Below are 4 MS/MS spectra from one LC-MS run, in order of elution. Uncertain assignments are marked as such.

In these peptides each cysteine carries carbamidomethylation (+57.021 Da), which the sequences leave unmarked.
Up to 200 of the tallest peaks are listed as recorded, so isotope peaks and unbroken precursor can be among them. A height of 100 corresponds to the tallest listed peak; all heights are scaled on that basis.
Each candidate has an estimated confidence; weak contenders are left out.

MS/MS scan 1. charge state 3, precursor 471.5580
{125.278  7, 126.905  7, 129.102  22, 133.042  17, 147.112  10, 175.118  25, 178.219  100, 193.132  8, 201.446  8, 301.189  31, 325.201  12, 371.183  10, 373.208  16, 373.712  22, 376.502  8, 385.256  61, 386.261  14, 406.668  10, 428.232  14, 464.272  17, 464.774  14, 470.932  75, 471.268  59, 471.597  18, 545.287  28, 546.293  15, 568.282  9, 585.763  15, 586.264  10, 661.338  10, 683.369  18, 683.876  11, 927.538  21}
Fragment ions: y1 +R = 175.118 | y3 +PL = 385.256 | y3^2+ = 193.132 | y4 +C = 545.287 | y9^2+ = 585.763 | imm(C(cam)) = 133.042 | y3 M+1 = 386.261 | y4 M+1 = 546.293 | y9^2+ M+1 = 586.264
Sequence: K[GG]HEETECPLR
Est. probability: 90%

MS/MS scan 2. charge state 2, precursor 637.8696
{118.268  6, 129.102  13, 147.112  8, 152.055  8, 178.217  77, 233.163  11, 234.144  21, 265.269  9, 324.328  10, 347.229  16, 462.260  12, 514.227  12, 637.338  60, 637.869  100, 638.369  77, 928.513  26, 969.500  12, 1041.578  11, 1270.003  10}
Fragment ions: y1 +K = 147.112 | y2 +S = 234.144 | y3 +L = 347.229 | y4 +D = 462.260 | b7 = 928.513 | b8 +L = 1041.578 | y1-H2O = 129.102 | parent^2+ = 637.869 | parent^2+ M+1 = 638.369
Sequence: KK[GG]ESILDLSK
Est. probability: 70%
Close rivals: K[GG]KESILDLSK [20%]

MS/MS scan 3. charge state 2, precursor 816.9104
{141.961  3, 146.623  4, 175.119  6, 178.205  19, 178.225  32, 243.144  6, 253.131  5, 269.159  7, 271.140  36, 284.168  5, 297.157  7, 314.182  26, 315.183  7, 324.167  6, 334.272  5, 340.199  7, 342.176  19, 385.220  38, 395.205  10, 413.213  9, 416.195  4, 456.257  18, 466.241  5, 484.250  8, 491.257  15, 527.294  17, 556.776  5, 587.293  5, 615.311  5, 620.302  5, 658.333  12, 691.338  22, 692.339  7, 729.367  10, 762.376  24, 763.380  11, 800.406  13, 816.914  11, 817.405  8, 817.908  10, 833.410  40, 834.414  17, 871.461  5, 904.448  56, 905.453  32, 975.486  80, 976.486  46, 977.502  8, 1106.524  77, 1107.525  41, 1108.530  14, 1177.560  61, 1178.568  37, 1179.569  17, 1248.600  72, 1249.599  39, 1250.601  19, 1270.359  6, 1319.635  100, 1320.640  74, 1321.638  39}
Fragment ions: y1 +R = 175.119 | y4 +TSQ = 491.257 | y5 +E = 620.302 | y6 +A = 691.338 | y7 +A = 762.376 | y8 +A = 833.410 | y9 +A = 904.448 | y10 +A = 975.486 | y11 +M = 1106.524 | y12 +A = 1177.560 | y13 +A = 1248.600 | y14 +A = 1319.635 | b2 +AK[GG] = 314.182 | b3 +A = 385.220 | b4 +A = 456.257 | b5 +A = 527.294 | b6 +M = 658.333 | b7 +A = 729.367 | b8 +A = 800.406 | b2-NH3 = 297.157 | parent^2+ = 816.914 | b2 M+1 = 315.183 | y6 M+1 = 692.339 | y7 M+1 = 763.380 | y8 M+1 = 834.414 | y9 M+1 = 905.453 | y10 M+1 = 976.486 | y11 M+1 = 1107.525 | y11 M+2 = 1108.530 | y12 M+1 = 1178.568 | y12 M+2 = 1179.569 | y13 M+1 = 1249.599 | y13 M+2 = 1250.601 | y14 M+1 = 1320.640 | y14 M+2 = 1321.638
Sequence: AK[GG]AAAMAAAAAETSQR
Est. probability: 99%

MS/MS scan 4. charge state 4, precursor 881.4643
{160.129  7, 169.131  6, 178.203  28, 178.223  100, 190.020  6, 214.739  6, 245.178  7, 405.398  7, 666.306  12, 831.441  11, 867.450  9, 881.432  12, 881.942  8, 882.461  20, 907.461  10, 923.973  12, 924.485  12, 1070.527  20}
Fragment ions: y6 = 666.306 | y8 +QI = 907.461 | y9 +Y = 1070.527 | b14^2+ = 831.441 | b16^2+ +AN = 923.973
Sequence: NAPQFK[GG]ANHAELILANPSPVLIYQISSSETR
Est. probability: 60%
Close rivals: none of these [40%]

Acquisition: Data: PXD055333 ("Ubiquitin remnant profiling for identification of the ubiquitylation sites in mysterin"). Organism: Homo sapiens. Sample conditions: strain: HEK293T; material: cells; genotype: mysterin ATPase mutant (K2426A/K2775A) overexpression; extract: K-ε-GG ubiquitin remnant peptide enrichment. Protease for the digest: trypsin. Fragmentation: HCD; instrument: Orbitrap Fusion Lumos.